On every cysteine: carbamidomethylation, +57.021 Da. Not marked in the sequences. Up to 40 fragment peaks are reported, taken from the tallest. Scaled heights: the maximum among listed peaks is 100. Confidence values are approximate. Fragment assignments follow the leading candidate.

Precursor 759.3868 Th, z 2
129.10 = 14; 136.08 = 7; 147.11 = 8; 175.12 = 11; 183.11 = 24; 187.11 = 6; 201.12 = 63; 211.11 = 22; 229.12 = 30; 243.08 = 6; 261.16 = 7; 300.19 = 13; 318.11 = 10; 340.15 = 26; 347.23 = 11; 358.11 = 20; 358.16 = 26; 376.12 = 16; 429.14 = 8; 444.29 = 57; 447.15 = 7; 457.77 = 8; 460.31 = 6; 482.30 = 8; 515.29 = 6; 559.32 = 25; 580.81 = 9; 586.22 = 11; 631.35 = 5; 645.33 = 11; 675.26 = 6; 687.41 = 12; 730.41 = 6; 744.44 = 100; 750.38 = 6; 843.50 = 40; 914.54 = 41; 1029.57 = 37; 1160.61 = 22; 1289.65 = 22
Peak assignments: y4 444.29 | y5 559.32 | y6 687.41 | y7 744.44 | y8 843.50 | y9 914.54 | y9²⁺ 457.77 | y10 1029.57 | y10²⁺ 515.29 | y11 1160.61 | y11²⁺ 580.81 | y12 1289.65 | y12²⁺ 645.33 | b2 229.12 | b3 358.16 | b6 675.26 | b2-H2O 211.11 | b3-H2O 340.15 | b5-H2O 586.22 | a2 201.12 | prec-H2O²⁺ 750.38 | internal MDA 318.11 | internal EMD-H2O 358.11 | internal EMD 376.12 | internal EMDA 447.15
ID: EVEMDAVGKDGRVI
Estimated confidence: secure
Other possibilities: n/a
Modified residues: none; Error: +2.3 ppm; Share of listed intensity explained: 82%; Protein: Carbamoyl-phosphate synthase [ammonia], mitochondrial (CPS1, P31327); Precursor neutral mass: 1516.759 Da; Stretches of unproven order: E1-V2, G11-I14

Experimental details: Species: Homo sapiens. Recorded for this sample: clinical group: histologically normal; time: fetal; material: liver; extract: basic reversed-phase peptide fractionation; method: basic reversed-phase fractionation, LTQ Orbitrap Elite; fraction: 35. Fragmentation used: HCD.